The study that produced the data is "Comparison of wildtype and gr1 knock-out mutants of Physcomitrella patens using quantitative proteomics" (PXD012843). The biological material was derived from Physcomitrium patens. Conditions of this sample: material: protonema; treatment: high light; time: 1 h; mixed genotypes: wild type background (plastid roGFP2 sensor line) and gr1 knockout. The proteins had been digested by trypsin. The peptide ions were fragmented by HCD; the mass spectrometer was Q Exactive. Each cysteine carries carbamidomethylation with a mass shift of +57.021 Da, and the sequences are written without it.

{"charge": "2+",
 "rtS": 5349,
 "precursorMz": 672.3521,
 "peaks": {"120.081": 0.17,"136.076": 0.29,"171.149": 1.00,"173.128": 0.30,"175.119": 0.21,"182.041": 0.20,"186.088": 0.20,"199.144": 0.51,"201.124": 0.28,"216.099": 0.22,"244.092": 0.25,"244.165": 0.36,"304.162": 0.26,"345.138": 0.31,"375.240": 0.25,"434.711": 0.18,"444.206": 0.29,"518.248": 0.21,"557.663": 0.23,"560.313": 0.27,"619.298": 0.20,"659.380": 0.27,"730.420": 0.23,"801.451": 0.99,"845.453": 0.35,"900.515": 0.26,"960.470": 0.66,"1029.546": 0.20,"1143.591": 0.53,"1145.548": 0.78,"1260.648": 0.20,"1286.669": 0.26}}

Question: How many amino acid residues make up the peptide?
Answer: Length: 13 residues.

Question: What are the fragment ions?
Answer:
* 171.149 = a2
* 173.128 = int. IS-CO
* 175.119 = y1
* 186.088 = int. GQ
* 199.144 = b2
* 201.124 = int. IS
* 216.099 = int. QD-CO
* 244.092 = int. QD
* 375.240 = y3
* 560.313 = y5
* 659.380 = y6
* 730.420 = y7
* 845.453 = y8
* 960.470 = y9
* 1145.548 = y11

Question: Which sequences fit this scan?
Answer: VVGQDDAVNAISR (99%)

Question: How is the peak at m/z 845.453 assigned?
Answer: m/z 845.453 is y8: the last 8 residues (DAVNAISR), charge 1+.